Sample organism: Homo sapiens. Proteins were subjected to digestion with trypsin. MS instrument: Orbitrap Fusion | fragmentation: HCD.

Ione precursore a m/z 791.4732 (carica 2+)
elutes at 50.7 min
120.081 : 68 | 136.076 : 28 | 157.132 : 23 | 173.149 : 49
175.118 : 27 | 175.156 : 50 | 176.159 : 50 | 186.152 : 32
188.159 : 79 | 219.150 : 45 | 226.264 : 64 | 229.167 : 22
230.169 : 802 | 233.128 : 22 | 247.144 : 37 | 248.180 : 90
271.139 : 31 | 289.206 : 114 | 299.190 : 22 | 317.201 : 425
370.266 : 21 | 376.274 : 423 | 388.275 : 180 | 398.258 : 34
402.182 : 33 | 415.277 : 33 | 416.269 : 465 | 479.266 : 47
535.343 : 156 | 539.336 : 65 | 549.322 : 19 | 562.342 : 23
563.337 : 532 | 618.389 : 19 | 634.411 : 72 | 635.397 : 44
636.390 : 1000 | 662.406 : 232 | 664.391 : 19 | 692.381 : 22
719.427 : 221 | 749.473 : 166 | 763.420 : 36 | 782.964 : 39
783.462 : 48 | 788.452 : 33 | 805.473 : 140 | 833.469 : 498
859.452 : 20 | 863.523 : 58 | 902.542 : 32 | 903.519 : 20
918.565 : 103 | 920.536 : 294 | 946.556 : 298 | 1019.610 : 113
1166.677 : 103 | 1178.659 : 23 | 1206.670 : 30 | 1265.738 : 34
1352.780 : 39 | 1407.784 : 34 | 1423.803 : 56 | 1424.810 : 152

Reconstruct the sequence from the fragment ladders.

Precursor (2+) at m/z 791.4732: neutral mass 1580.932 Da.

y series from the C-terminal end, starting value H2O + H+ (19.018):
y1 376.274: +357.256 = K(+229.16)
y2 539.336: +163.062 = Y
y3 636.390: +97.054 = P
y4 749.473: +113.083 = L/I
y5 863.523: +114.050 = N
y6 920.536: +57.013 = G
y7 1019.610: +99.074 = V
y8 1166.677: +147.067 = F
y9 1265.738: +99.061 = V
Last y ion to MH+: 316.20 = S with the terminal +229.16

b fragments, read from the N-terminus, starting with one proton (1.007):
b1 317.201: +316.194 = S with the terminal +229.16
b2 416.269: +99.068 = V
b3 563.337: +147.068 = F
b4 662.406: +99.069 = V
b5 719.427: +57.021 = G
b6 833.469: +114.042 = N
b7 946.556: +113.087 = L/I
b9 1206.670: +260.114 = a gap, perhaps L/I + M(+15.99), or P + Y
MH+ - H2O - last b ion: 357.26 = K(+229.16)

With a calculated mass of 1580.933 Da, [TMT6plex]-SVFVGNLPYK[TMT6plex] is the matched peptide. These steps cannot tell L from I.

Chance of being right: 99%
Explained peaks: [(636.390, "y3"), (230.169, "intact tag"), (563.337, "b3"), (833.469, "b6"), (416.269, "b2"), (317.201, "b1"), (376.274, "y1"), (946.556, "b7"), (920.536, "y6"), (662.406, "b4"), (719.427, "b5"), (388.275, "a2"), (749.473, "y4"), (535.343, "a3"), (805.473, "a6"), (289.206, "a1"), (1019.610, "y7"), (1166.677, "y8"), (634.411, "a4"), (120.081, "F immonium"), (539.336, "y2"), (863.523, "y5"), (783.462, "p-NH3 2+ M+1"), (219.150, "int(VF-CO)"), (782.964, "p-NH3 2+"), (247.144, "int(VF)"), (1265.738, "y9"), (398.258, "b2-H2O"), (271.139, "int(VGN)"), (1206.670, "b9"), (136.076, "Y immonium"), (903.519, "y6-NH3")]